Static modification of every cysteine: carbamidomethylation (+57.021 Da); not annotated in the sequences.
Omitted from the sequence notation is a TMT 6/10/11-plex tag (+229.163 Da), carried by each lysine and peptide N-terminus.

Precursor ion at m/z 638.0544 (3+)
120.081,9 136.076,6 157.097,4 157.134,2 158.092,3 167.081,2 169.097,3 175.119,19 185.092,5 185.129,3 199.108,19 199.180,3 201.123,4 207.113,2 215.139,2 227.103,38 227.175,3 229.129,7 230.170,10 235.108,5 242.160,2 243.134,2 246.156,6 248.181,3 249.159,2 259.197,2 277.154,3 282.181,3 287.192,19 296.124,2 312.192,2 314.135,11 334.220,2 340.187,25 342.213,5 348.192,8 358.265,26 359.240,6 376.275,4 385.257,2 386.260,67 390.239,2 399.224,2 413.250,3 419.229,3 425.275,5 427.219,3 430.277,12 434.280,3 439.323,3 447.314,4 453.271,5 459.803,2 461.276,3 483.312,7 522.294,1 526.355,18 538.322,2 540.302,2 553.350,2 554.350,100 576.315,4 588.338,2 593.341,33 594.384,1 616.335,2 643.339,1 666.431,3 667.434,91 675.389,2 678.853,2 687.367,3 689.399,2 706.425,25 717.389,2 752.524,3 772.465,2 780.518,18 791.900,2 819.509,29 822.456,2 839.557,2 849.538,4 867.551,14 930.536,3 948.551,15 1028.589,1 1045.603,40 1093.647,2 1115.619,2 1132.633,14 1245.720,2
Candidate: GVPALLSPELLYALAR
Certainty: almost certain, 99%
PTMs: only the fixed ones
Elemental formula: C87[13C]4H151N20[15N]O23
Intensity explained: 92%
Cleavages seen: 15 of 15
From protein: Fucose mutarotase (FUOM, A2VDF0)
Position in protein: 6-21
Neutral mass: 1911.141 Da
Peak labels: y1 175.12, y2 246.16, y3 359.24, y4 430.28, y5 593.34, y6 706.43, y7 819.51, y8 948.55, y9 1045.60, y10 1132.63, y11 1245.72, b1 287.19, b2 386.26, b3 483.31, b4 554.35, b5 667.43, b6 780.52, b7 867.55, b9 1093.65, y1-NH3 158.09, y2-NH3 229.13, y3-NH3 342.21, y4-NH3 413.25, y5-NH3 576.32, y6-NH3 689.40, y8-H2O 930.54, y10-NH3 1115.62, b7-H2O 849.54, a1 259.20, a2 358.27, a4 526.36, a6 752.52, a7 839.56, int SP-CO 157.10, int AL-CO 157.13, int SP-H2O 167.08, int PA 169.10, int SP 185.09, int AL 185.13, int PE-CO 199.11, int LL-CO 199.18, int LS 201.12, int YA-CO 207.11, int EL-CO 215.14, int PE 227.10, int LL 227.18, int YA 235.11, int EL 243.13, int LY-CO 249.16, int LY 277.15, int PAL 282.18, int SPE-H2O 296.12, int SPE 314.14, int PEL 340.19, int LYA 348.19, int LLY 390.24, int YALA 419.23, int LSPE 427.22, int PELL 453.27, int LLYA 461.28, int PELLY 616.34, int PELLYA 687.37, immonium Y 136.08, cleaved tag 230.17

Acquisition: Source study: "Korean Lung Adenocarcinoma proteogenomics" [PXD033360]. The analysed material came from Homo sapiens. Experimental condition: material: lung tissue; clinical group: never-smoker lung adenocarcinoma without EGFR or ALK alteration; extract: tryptic peptides, high-pH reversed-phase fraction, global proteome; fraction: 1. Proteolysis was carried out with trypsin. Measured on Q Exactive (HCD).